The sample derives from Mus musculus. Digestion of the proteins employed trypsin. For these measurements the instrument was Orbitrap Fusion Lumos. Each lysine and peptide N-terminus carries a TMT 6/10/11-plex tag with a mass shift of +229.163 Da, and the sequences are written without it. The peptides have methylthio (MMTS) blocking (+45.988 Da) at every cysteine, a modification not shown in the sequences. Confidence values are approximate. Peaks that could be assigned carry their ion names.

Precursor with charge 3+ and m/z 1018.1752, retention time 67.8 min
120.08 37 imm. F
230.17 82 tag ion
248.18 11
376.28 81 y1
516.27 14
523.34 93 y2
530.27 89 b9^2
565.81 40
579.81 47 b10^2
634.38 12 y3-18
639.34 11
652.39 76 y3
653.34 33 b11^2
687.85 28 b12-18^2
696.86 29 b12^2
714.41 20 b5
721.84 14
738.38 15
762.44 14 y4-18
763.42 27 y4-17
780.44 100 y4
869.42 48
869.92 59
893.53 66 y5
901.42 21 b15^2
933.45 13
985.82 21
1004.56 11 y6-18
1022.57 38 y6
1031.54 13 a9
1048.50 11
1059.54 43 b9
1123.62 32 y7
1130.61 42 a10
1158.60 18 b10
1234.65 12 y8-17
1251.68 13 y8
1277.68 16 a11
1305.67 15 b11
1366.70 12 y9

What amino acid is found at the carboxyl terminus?
Lysine, K.

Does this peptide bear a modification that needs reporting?
Yes, it carries oxidation on M13 and deamidation on Q18.

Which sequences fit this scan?
RAGAEGSSNVFSM[+15.9949]FDQTQ[+0.9840]IQEFK
ID confidence: near certain, 98%

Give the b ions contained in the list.
b5, b9, b10, b11, b12 and b15.

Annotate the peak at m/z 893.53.
Peak m/z 893.53 -> y5: the last 5 residues (IQEFK), charge 1+.

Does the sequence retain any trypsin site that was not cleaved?
Missed after R1; count 1.

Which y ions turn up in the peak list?
y1, y2, y3, y4, y5, y6, y7, y8 and y9.